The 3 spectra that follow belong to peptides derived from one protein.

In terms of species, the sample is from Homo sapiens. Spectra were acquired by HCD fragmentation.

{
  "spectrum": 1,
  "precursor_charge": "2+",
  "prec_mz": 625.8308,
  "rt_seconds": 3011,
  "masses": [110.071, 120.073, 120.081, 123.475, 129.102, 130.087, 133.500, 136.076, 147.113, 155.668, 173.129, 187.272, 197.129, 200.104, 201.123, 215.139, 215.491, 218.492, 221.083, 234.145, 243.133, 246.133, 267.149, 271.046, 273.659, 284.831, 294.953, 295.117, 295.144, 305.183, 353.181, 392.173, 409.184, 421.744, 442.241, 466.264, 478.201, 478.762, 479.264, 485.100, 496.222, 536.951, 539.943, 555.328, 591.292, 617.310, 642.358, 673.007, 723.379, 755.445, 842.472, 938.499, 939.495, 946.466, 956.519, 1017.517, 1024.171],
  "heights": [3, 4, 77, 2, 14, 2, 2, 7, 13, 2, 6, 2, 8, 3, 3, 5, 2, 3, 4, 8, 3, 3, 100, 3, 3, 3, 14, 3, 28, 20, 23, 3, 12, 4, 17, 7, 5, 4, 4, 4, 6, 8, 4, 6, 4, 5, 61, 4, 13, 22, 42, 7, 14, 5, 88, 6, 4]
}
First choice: FFNSLSLHASK
How sure: confident, 99%
Fragment annotation:
* 110.071 = imm H
* 120.081 = imm F
* 129.102 = y1-H2O
* 130.087 = y1-NH3
* 147.113 = y1
* 173.129 = int. SL-CO
* 201.123 = int. SL
* 234.145 = y2
* 267.149 = a2
* 295.144 = b2
* 305.183 = y3
* 409.184 = b3
* 421.744 = y8(2+)
* 442.241 = y4
* 478.762 = y9(2+)
* 479.264 = y9(2+) 13C
* 496.222 = b4
* 555.328 = y5
* 591.292 = b5-H2O
* 642.358 = y6
* 755.445 = y7
* 842.472 = y8
* 938.499 = y9-H2O
* 939.495 = y9-NH3
* 956.519 = y9
* 1017.517 = b9

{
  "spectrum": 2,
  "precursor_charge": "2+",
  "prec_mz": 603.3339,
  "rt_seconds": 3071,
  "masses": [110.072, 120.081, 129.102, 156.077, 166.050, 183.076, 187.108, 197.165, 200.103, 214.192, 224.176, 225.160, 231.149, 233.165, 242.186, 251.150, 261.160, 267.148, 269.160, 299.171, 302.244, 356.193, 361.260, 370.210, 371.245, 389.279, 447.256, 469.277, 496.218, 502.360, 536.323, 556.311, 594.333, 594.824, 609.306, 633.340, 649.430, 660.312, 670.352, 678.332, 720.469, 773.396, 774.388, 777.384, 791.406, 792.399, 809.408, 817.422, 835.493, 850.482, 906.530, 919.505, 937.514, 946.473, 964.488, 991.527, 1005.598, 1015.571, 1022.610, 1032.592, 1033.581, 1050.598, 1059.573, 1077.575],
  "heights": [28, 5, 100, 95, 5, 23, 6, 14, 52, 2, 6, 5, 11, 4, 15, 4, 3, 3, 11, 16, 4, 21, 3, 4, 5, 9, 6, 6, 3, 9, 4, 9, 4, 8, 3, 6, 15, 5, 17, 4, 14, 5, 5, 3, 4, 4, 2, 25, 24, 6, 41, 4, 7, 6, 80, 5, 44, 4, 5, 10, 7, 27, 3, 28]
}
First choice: KIFFNSLSLH
How sure: fairly confident, 90%
Fragment annotation:
* 110.072 = imm H
* 120.081 = imm F
* 156.077 = y1
* 214.192 = a2
* 224.176 = b2-H2O
* 225.160 = b2-NH3
* 233.165 = int. IF-CO
* 242.186 = b2
* 251.150 = y2-H2O
* 261.160 = int. IF
* 269.160 = y2
* 356.193 = y3
* 361.260 = a3
* 371.245 = b3-H2O
* 469.277 = y4
* 496.218 = int. FFNS
* 536.323 = b4
* 556.311 = y5
* 594.333 = parent-H2O(2+)
* 594.824 = parent-NH3(2+)
* 633.340 = b5-NH3
* 670.352 = y6
* 817.422 = y7
* 850.482 = b7
* 919.505 = b8-H2O
* 937.514 = b8
* 946.473 = y8-H2O
* 964.488 = y8
* 1022.610 = a9
* 1032.592 = b9-H2O
* 1033.581 = b9-NH3
* 1050.598 = b9
* 1077.575 = y9

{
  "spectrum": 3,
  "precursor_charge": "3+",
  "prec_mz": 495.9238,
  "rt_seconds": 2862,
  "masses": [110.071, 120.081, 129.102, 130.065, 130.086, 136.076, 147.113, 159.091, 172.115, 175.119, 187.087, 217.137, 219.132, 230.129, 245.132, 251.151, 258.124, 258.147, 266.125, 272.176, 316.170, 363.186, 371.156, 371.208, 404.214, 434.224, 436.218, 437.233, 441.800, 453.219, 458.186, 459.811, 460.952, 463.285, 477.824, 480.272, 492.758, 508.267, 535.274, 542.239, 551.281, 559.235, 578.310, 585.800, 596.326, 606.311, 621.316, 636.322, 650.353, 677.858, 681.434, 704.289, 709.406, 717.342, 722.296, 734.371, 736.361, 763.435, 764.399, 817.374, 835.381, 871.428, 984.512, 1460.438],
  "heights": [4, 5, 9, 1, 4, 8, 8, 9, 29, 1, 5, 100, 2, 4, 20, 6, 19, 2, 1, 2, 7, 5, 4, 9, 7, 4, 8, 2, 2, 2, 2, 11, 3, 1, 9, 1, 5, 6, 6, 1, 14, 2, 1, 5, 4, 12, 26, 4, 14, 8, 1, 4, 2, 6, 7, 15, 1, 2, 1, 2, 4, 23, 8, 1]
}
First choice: MLAWLHQATASEK
How sure: confident, 99%
Fragment annotation:
* 110.071 = imm H
* 129.102 = y1-H2O
* 130.086 = y1-NH3
* 147.113 = y1
* 159.091 = imm W
* 217.137 = a2
* 230.129 = int. AW-CO
* 245.132 = b2
* 251.151 = int. LH
* 258.124 = int. AW
* 258.147 = y2-H2O
* 266.125 = int. HQ
* 316.170 = b3
* 363.186 = y3
* 371.208 = int. LAW
* 434.224 = y4
* 436.218 = y8(2+)
* 437.233 = int. WLH
* 492.758 = y9(2+)
* 508.267 = int. AWLH
* 535.274 = y5
* 585.800 = y10(2+)
* 606.311 = y6
* 621.316 = y11(2+)
* 677.858 = y12(2+)
* 717.342 = y7-NH3
* 734.371 = y7
* 871.428 = y8
* 984.512 = y9

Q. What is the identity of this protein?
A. Conserved oligomeric Golgi complex subunit 6 (COG6, Q9Y2V7).

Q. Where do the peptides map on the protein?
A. MLAWLHQATASEK (311-323), KIFFNSLSLH (412-421), FFNSLSLHASK (414-424).

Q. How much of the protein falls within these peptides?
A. 26 of its 657 residues (4%).